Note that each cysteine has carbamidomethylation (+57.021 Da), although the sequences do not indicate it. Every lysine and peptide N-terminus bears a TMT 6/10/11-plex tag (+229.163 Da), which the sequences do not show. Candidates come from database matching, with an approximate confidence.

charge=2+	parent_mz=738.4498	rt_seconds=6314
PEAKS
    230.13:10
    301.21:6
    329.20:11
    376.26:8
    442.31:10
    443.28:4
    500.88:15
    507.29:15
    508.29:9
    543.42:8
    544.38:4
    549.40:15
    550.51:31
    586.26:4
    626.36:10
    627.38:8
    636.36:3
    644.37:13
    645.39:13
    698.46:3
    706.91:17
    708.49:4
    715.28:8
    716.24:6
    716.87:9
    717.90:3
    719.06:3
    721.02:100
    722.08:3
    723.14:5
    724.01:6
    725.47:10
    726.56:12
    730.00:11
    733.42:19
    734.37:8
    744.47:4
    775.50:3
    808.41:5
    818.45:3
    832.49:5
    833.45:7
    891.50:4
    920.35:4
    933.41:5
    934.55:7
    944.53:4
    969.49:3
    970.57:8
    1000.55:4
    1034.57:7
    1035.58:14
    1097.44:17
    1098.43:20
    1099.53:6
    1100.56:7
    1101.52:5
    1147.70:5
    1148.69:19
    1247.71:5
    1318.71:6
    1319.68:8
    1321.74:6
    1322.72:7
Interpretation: VLTTVPEMK, 99%
Modifications: only the fixed ones
Formula: C61[13C]8H120N12[15N]2O18S
Mass error: +1.1 ppm
Cleavages seen: 8 of 8
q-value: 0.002
Protein: NK-tumor recognition protein (NKTR, P30414)
Position in protein: 1250-1258
Protein's organism: Homo sapiens
Observed mass: 1474.885 Da
Residues whose order the peaks leave open: none
Assignments: 301.21 = a1, 329.20 = b1, 376.26 = y1, 442.31 = b2, 443.28 = b2 isotope, 507.29 = y2, 543.42 = b3, 626.36 = b4-H2O, 636.36 = y3, 644.37 = b4, 725.47 = b5-H2O, 733.42 = y4, 734.37 = y4 isotope, 832.49 = y5, 933.41 = y6, 969.49 = b7, 1034.57 = y7, 1100.56 = b8, 1101.52 = b8 isotope, 1147.70 = y8

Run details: This sample is of Homo sapiens origin. Peptides were generated by digestion with trypsin. Acquired on Orbitrap Fusion Lumos with CID. Fragment m/z values are accurate only to about 0.5.